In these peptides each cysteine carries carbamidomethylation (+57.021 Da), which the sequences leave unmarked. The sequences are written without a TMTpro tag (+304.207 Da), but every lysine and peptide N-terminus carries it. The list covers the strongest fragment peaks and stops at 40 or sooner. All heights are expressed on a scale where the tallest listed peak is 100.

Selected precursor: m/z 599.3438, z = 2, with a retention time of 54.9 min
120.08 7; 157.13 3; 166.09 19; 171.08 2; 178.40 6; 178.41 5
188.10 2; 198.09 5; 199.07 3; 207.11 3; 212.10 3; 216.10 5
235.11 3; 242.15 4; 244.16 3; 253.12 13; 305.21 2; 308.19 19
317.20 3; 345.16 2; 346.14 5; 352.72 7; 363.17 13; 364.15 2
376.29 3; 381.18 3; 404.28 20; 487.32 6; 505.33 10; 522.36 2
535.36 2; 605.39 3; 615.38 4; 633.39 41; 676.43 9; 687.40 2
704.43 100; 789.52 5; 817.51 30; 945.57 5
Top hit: VTQAIQSF [near certain, 99%]
Modified residues: only the fixed ones
Formula: C48[13C]7H89N11[15N]2O16
Error: +0.4 ppm
From protein: Double-strand break repair protein MRE11 (MRE11, P49959)
Position in protein: 328-335
Neutral mass: 1196.673 Da
Termini: one end was not made by the enzyme
Peak annotations:
F immonium: 120.08
y1: 166.09
int(QS-CO): 188.10
int(QS-H2O): 198.09
int(QS): 216.10
y2-H2O: 235.11
int(IQ): 242.15
y2: 253.12
cleaved tag: 305.21
y3-H2O: 363.17
y3-NH3: 364.15
a1: 376.29
y3: 381.18
b1: 404.28
b2-H2O: 487.32
b2: 505.33
a3: 605.39
b3-H2O: 615.38
b3: 633.39
a4: 676.43
b4-NH3: 687.40
b4: 704.43
a5: 789.52
b5: 817.51
b6: 945.57

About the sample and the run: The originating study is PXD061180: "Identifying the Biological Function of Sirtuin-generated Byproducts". Species sampled: Homo sapiens. Conditions of this sample: strain: HCT116; material: cell lysate; extract: soluble fraction after 48-58 °C heat gradient; multiplexed treatments: water control, O-acetyl-ADP-ribose, ADP-ribose, nicotinamide, NAD, AMP (1 mM each). Enzyme used for proteolysis: trypsin. The measurements used Orbitrap Fusion Lumos as the mass spectrometer and HCD for fragmentation.